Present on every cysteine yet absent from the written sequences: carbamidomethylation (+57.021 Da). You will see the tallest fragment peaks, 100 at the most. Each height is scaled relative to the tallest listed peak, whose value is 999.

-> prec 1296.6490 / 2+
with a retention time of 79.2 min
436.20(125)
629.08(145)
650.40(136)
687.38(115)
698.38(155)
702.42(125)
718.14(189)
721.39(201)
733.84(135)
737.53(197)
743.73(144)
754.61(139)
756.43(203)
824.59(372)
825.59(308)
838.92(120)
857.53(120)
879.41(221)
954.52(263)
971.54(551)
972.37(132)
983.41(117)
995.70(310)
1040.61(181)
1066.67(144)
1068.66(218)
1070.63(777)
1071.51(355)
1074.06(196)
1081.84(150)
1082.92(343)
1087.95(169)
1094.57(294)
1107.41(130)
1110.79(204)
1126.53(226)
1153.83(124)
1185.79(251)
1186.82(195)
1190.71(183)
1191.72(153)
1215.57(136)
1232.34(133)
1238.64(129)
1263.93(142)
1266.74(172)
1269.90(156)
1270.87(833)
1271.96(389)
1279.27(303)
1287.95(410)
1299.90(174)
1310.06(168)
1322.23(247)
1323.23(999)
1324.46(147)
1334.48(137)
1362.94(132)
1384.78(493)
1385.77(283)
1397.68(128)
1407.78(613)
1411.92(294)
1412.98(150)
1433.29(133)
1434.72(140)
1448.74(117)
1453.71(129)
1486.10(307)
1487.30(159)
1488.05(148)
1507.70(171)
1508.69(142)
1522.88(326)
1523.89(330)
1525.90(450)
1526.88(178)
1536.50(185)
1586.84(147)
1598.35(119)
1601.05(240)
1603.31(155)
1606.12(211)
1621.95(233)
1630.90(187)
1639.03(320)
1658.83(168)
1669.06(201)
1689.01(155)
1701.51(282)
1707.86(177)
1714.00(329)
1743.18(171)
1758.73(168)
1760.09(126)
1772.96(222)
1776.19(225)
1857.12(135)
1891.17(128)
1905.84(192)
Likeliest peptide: LVTDGTDN(+0.98)HINLLDVFSSFGLTGR
Confidence: 0.95
Chemical formula: C114H178N30O39; Calculated mass: 2591.2867 Da; Share of listed intensity explained: 33%; Cleavages seen: 12 of 23; Protein: Serine hydroxymethyltransferase (glyA, U1FBK2); Residues the ladder does not order: L1-V2, T3-D4, G5-D7, N8-H9, F19-R24
What each peak is: y10 = 1070.63, b13 = 1407.78, y9 = 971.54, y14 = 1525.90, p-H2O(2+) = 1287.95, y8 = 824.59, y10 13C = 1071.51, y20(2+) = 1082.92, b14 13C = 1523.89, b14 = 1522.88, y15 = 1639.03, y13 = 1411.92, b9 = 954.52, y11 = 1185.79, b15 = 1621.95, y7 = 737.53, y11 13C = 1186.82, y22(2+) = 1190.71, y14 13C = 1526.88, a12 = 1266.74, y13 13C = 1412.98, y6 = 650.40, y9 13C = 972.37, y17 = 1891.17, b7 = 702.42

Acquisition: This sample is of Cutibacterium granulosum DSM 20700 origin. Enzyme: trypsin. Acquisition details: instrument Orbitrap Fusion Lumos, fragmentation CID. The fragment scans are low resolution (about ±0.5 m/z).